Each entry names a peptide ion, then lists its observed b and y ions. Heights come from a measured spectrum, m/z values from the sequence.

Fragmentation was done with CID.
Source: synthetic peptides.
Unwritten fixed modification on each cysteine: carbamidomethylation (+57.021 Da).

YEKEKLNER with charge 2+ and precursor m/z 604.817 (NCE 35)
1034.5153:140 <b8>;
916.5211:160 <y7>;
905.4727:70 <b7>;
791.4298:100 <b6>;
788.4261:509 <y6>;
659.3835:519 <y5>;
550.2507:270 <b4>;
531.2885:260 <y4>;
523.2855:190 <y8^2+>;
458.7642:999 <y7^2+>;
421.2082:70 <b3>;
418.2045:180 <y3>;
293.1132:20 <b2>

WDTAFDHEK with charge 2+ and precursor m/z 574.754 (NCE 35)
1002.3952:90 <b8>;
962.4214:190 <y8>;
873.3526:100 <b7>;
847.3945:999 <y7>;
746.3468:260 <y6>;
736.2937:90 <b6>;
675.3097:380 <y5>;
621.2667:50 <b5>;
528.2413:150 <y4>;
501.7012:30 <b8^2+>;
481.7143:40 <y8^2+>;
474.1983:40 <b4>;
424.2009:310 <y7^2+>;
413.2143:150 <y3>;
403.1612:130 <b3>;
373.6770:80 <y6^2+>;
302.1135:250 <b2>;
276.1554:50 <y2>

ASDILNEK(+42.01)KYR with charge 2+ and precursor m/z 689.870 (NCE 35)
1220.6633:30 <y9>;
1204.6208:90 <b10>;
1105.6365:50 <y8>;
1041.5575:30 <b9>;
992.5524:719 <y7>;
913.4625:50 <b8>;
879.4683:999 <y6>;
765.4254:280 <y5>;
743.3570:50 <b7>;
654.3513:190 <y10^2+>;
636.3828:340 <y4>;
614.3144:40 <b6>;
610.8353:350 <y9^2+>;
602.8140:40 <b10^2+>;
553.3218:729 <y8^2+>;
500.2715:80 <b5>;
496.7798:210 <y7^2+>;
466.2773:170 <y3>;
440.2378:70 <y6^2+>;
387.1874:130 <b4>;
383.2163:10 <y5^2+>;
338.1823:220 <y2>;
274.1034:150 <b3>

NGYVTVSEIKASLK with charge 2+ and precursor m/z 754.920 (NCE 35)
1362.7263:60 <b13>;
1337.7675:20 <y12>;
1249.6423:50 <b12>;
1174.7042:559 <y11>;
1162.6102:80 <b11>;
1091.5731:20 <b10>;
1075.6357:999 <y10>;
974.5881:330 <y9>;
963.4782:70 <b9>;
875.5197:809 <y8>;
850.3941:30 <b8>;
788.4876:160 <y7>;
721.3515:40 <b7>;
697.8981:180 <y13^2+>;
681.8668:20 <b13^2+>;
669.3874:240 <y12^2+>;
659.4450:120 <y6>;
634.3195:40 <b6>;
625.3248:10 <b12^2+>;
587.8557:210 <y11^2+>;
581.8088:50 <b11^2+>;
546.3610:80 <y5>;
538.3215:60 <y10^2+>;
535.2511:50 <b5>;
438.2635:30 <y8^2+>;
434.2034:110 <b4>;
418.2660:140 <y4>;
347.2289:40 <y3>;
335.1350:569 <b3>;
260.1969:20 <y2>

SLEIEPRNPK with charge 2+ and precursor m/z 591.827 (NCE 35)
1036.5422:22 <b9>;
982.5316:178 <y8>;
939.4894:222 <b8>;
853.4890:355 <y7>;
825.4465:44 <b7>;
740.4050:400 <y6>;
669.3454:22 <b6>;
611.3624:999 <y5>;
572.2926:178 <b5>;
548.3115:178 <y9^2+>;
518.7747:89 <b9^2+>;
514.3096:89 <y4>;
491.7694:333 <y8^2+>;
470.2484:44 <b8^2+>;
443.2500:89 <b4>;
427.2481:155 <y7^2+>;
358.2085:22 <y3>;
330.1660:289 <b3>;
306.1848:44 <y5^2+>;
244.1656:67 <y2>;
201.1234:111 <b2>

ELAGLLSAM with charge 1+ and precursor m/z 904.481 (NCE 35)
775.4382:10 <y8>;
755.4298:999 <b8>;
684.3926:350 <b7>;
662.3542:120 <y7>;
597.3607:519 <b6>;
591.3171:60 <y6>;
534.2956:40 <y5>;
484.2766:190 <b5>;
421.2115:70 <y4>;
371.1925:40 <b4>;
308.1275:40 <y3>